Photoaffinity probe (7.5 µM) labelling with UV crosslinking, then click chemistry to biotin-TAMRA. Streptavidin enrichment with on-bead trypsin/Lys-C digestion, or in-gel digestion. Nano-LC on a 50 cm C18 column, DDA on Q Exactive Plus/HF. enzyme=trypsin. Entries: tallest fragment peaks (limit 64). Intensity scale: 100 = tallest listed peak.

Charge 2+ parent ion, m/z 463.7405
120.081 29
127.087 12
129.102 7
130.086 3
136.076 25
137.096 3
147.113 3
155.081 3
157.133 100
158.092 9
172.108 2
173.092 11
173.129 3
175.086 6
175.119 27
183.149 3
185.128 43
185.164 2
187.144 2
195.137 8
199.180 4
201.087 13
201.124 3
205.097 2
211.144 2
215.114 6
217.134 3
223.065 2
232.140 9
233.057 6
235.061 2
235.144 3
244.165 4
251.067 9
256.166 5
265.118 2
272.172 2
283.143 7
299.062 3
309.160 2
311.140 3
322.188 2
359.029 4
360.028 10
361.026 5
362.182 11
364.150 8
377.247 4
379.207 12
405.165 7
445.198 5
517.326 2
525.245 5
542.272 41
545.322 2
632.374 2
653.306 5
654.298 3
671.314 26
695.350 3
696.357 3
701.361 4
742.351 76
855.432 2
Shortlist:
1) ALAEYFGR	very strong, 99%
PTMs: none; Precursor error: +0.7 ppm; Share of listed intensity explained: 75%; Cleavages seen: 7 of 7; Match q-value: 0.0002; From protein: Tripeptidyl-peptidase 2 (PTSG_10288, F2UQV8); Location: 1102-1109; Species: Salpingoeca rosetta; Observed mass: 925.466 Da
Interpreted peaks: 120.081 (imm. F); 136.076 (imm. Y); 157.133 (a(2)); 158.092 (y(1)-NH3); 173.092 (int AE-CO); 175.119 (y(1)); 185.128 (b(2)); 201.087 (int AE); 205.097 (int FG); 215.114 (y(2)-NH3); 232.140 (y(2)); 256.166 (b(3)); 283.143 (int YF-CO); 311.140 (int YF); 362.182 (y(3)-NH3); 364.150 (int AEY); 379.207 (y(3)); 525.245 (y(4)-NH3); 542.272 (y(4)); 653.306 (y(5)-H2O); 671.314 (y(5)); 742.351 (y(6)); 855.432 (y(7))